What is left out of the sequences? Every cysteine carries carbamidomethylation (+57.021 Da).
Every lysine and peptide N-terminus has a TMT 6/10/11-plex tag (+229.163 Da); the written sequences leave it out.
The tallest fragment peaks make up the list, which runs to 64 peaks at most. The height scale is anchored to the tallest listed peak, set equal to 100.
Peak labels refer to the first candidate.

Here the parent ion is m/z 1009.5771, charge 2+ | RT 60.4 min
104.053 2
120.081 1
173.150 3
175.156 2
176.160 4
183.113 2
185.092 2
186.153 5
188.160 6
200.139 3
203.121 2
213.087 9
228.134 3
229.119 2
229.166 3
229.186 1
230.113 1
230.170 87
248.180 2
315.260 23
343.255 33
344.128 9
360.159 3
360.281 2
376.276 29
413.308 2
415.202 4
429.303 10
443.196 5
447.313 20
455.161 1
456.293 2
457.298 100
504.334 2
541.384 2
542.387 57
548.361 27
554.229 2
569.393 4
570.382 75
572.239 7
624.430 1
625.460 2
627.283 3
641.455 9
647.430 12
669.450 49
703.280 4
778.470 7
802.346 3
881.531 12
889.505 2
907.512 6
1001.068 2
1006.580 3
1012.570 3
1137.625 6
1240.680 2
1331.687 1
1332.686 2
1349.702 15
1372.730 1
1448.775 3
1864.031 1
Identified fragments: y1 +K = 376.28 | y2 +A = 447.31 | y3 +T = 548.36 | y4 +V = 647.43 | y5 +M = 778.47 | y6 +E = 907.51 | y7 +V = 1006.58 | y8 +M = 1137.63 | y10 +PD = 1349.70 | y11 +V = 1448.78 | b1 +I = 343.26 | b2 +N = 457.30 | b3 +I = 570.38 | b4 +V = 669.45 | b6 +PD = 881.53 | b7 +M = 1012.57 | b9 +VE = 1240.68 | y6-H2O = 889.51 | y10-H2O = 1331.69 | y10-NH3 = 1332.69 | a1 = 315.26 | a2 = 429.30 | a3 = 542.39 | a4 = 641.46 | prec-NH3 2+ = 1001.07 | int. PD-CO = 185.09 | int. NI-CO = 200.14 | int. PD = 213.09 | int. NI = 228.13 | int. VE = 229.12 | int. PDM = 344.13 | int. MVE = 360.16 | int. VPDM = 443.20 | int. PDMVE = 572.24 | int. PDMVEM = 703.28 | M immonium = 104.05 | whole tag = 230.17
Proposed sequence: INIVPDMVEMVTAK
Certainty: 0.99
Alternative assignments: none
Backbone bonds with an ion: 12 of 13; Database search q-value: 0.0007; From protein: Nebulin (Neb, A0A571BF58); Position in protein: 5513-5526; Organism: Mus musculus; Stretches of unproven order: P5-D6

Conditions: The analysed material came from Mus musculus. Sample conditions: strain: C57BL/6 background; material: tibialis anterior muscle; health: mixed: healthy and Duchenne muscular dystrophy models; time: 16 weeks of age; multiplexed genotypes: wild type, mdx, mdx52 (3 mice each); fraction: IEF fraction 41. Proteolysis: trypsin. Instrument: Q Exactive; fragmentation: HCD.